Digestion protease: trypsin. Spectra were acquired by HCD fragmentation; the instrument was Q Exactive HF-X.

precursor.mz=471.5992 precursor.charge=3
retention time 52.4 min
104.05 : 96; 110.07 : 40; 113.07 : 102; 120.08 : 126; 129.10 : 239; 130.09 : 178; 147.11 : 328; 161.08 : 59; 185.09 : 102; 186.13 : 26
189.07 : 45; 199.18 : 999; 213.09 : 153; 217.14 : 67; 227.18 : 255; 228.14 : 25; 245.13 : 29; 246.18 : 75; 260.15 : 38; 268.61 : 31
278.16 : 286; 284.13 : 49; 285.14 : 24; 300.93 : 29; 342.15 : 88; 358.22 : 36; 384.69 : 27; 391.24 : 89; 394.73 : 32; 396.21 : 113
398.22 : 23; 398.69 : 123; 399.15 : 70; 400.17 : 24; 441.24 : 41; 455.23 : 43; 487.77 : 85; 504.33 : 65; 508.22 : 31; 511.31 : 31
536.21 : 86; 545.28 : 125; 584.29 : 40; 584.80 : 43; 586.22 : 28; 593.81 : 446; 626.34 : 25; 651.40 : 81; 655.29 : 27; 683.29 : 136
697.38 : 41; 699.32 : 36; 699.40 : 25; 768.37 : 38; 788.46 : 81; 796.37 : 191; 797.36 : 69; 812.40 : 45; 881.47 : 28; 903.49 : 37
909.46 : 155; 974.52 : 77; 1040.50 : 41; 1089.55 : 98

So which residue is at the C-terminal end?
Lysine, written K.

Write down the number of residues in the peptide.
Length: 12 residues.

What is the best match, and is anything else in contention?
IIPDADHFLIMK
ID confidence: 0.99

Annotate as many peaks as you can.
  199.18 a(2)
  593.81 y(10)^2
  147.11 y(1)
  278.16 y(2)
  227.18 b(2)
  129.10 y(1)-18
  130.09 y(1)-17
  909.46 b(8)
  213.09 internal PD
  683.29 internal PDADHF
  120.08 imm F
  545.28 y(9)^2
  396.21 y(10)^3
  185.09 internal PD-28
  1089.55 y(9)
  104.05 imm M
  391.24 y(3)
  536.21 internal PDADH
  487.77 y(8)^2
  651.40 y(5)
  788.46 y(6)
  974.52 y(8)
  217.14 internal IM-28
  504.33 y(4)
  284.13 internal PDA
  455.23 b(8)^2
  584.80 y(10)-18^2
  110.07 imm H
  260.15 y(2)-18
  903.49 y(7)
  358.22 internal LIM
  394.73 y(6)^2
  511.31 internal HFLI
  245.13 internal IM
  881.47 a(8)
  285.14 internal HF
  400.17 internal DHF
  398.22 internal HFL